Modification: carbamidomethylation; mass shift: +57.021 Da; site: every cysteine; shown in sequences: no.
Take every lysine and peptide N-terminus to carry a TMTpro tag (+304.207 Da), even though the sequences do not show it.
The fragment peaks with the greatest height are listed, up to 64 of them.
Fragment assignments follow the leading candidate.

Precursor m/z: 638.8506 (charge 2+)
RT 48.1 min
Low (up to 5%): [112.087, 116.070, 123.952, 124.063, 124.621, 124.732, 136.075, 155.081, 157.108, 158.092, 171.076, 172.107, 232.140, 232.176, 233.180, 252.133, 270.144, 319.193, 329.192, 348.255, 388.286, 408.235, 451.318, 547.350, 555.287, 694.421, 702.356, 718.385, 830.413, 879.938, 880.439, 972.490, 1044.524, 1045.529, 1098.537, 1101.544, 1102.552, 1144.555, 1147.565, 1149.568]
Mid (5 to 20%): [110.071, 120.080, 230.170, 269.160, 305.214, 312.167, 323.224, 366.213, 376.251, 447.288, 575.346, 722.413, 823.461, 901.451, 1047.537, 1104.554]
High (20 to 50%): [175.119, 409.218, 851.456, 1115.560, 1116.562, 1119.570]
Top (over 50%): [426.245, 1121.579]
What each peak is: y1 +R at 175.119 | y2 +G at 232.140 | y3 +P at 329.192 | y4 +P at 426.245 | y5 +E at 555.287 | y6 +F at 702.356 | y7 +Q at 830.413 | y8 +A at 901.451 | b1 +A at 376.251 | b2 +A at 447.288 | b3 +Q at 575.346 | b4 +F at 722.413 | b5 +E at 851.456 | y1-18 at 157.108 | y1-17 at 158.092 | y3-17 at 312.167 | y4-18 at 408.235 | y4-17 at 409.218 | a1 at 348.255 | a3 at 547.350 | a4 at 694.421 | a5 at 823.461 | internal PG at 155.081 | internal PPG at 252.133 | Imm-R-17 at 112.087 | Imm-F at 120.080 | whole tag at 305.214
Sequence: AAQFEPPGR
Probability: 99%
PTMs: only the fixed ones
Monoisotopic mass: 1275.6896 Da
Precursor error: -2.3 ppm
Explained intensity: 52%
Backbone bonds with an ion: 8 of 8
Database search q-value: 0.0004
Residues the ladder does not order: none

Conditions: The sample was sourced from Homo sapiens. The proteins had been digested by trypsin. Note that the data were acquired on Orbitrap Exploris 480 with HCD fragmentation.